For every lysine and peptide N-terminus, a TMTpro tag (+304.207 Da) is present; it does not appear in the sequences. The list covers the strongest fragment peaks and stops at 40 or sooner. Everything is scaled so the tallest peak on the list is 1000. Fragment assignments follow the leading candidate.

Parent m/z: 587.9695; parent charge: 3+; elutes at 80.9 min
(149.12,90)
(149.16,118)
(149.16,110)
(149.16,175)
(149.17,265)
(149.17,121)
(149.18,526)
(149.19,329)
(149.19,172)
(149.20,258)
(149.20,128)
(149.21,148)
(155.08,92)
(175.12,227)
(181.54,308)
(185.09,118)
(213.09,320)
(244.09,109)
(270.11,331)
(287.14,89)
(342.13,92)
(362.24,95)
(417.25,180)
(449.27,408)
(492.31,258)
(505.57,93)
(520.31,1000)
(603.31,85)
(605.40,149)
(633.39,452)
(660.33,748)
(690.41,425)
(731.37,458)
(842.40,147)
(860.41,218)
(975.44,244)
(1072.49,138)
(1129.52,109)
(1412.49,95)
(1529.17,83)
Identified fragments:
* 175.12 = y1 +R
* 417.25 = y3 +LE
* 603.31 = y5 +GE
* 660.33 = y6 +G
* 731.37 = y7 +A
* 860.41 = y8 +E
* 975.44 = y9 +D
* 1072.49 = y10 +P
* 1129.52 = y11 +G
* 362.24 = b1 +G
* 449.27 = b2 +S
* 520.31 = b3 +A
* 633.39 = b4 +L
* 690.41 = b5 +G
* 287.14 = y2-NH3
* 842.40 = y8-H2O
* 492.31 = a3
* 605.40 = a4
* 155.08 = internal GP
* 185.09 = internal PD-CO
* 213.09 = internal PD
* 244.09 = internal GGE
* 270.11 = internal GPD
* 342.13 = internal PDE
Potential peptides:
* GSALGPDEAGGELER, high
Modifications: only the fixed ones; Mass error: +0.1 ppm; Matched intensity: 68%; Organism: Mus musculus; Observed mass: 1760.887 Da; Order taken from the database: G11-E12, L13-E14

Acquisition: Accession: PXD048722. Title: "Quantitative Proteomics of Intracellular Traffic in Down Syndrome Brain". The sample comes from Mus musculus. Experimental condition: strain: Ts65Dn x B6C3F1 offspring; material: cerebral cortex synaptic fraction; extract: Triton-insoluble synaptic fraction. The protein sample was treated with trypsin for digestion. Instrument = Orbitrap Fusion.